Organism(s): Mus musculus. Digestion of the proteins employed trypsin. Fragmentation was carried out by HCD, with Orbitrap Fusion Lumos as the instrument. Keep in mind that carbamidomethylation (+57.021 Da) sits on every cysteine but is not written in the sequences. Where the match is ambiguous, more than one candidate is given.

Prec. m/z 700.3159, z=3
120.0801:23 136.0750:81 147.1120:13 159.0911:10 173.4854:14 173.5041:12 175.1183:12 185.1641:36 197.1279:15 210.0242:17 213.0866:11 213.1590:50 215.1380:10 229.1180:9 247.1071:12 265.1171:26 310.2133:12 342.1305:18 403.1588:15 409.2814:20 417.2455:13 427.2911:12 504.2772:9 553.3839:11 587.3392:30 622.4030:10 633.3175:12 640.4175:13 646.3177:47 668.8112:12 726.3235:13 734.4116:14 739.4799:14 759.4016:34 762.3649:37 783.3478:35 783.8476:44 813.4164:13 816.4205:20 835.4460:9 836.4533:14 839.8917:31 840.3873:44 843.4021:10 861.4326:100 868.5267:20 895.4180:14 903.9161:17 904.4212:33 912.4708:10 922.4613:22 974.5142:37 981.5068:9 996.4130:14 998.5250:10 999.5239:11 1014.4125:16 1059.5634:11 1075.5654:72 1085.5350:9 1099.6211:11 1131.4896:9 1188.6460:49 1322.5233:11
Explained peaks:
ion	m/z
immonium Y	136.0750
y_5	646.3177
y_13 2+ iso1	783.8476
y_14 2+ iso1	840.3873
y_13 2+	783.3478
y_6	759.4016
y_15 2+ iso1	904.4212
y_14 2+	839.8917
a_2	265.1171
y_7	922.4613
y_15 2+	903.9161
b_9	1014.4125
b_3-H2O	403.1588
y_15-NH3 2+	895.4180
b_9-H2O	996.4130
y_3	417.2455
y_12 2+	726.3235
y_1	175.1183
b_11-H2O	1322.5233
y_8	1085.5350
Best hit: EYQLNDSAAYYLNDLER, carrying a sodium ion in place of a proton (+21.982 Da) at an undetermined site
Posterior probability: 90%
Protein match: Guanine nucleotide-binding protein G(i) subunit alpha-2 (Gnai2, P08752) | Species: Mus musculus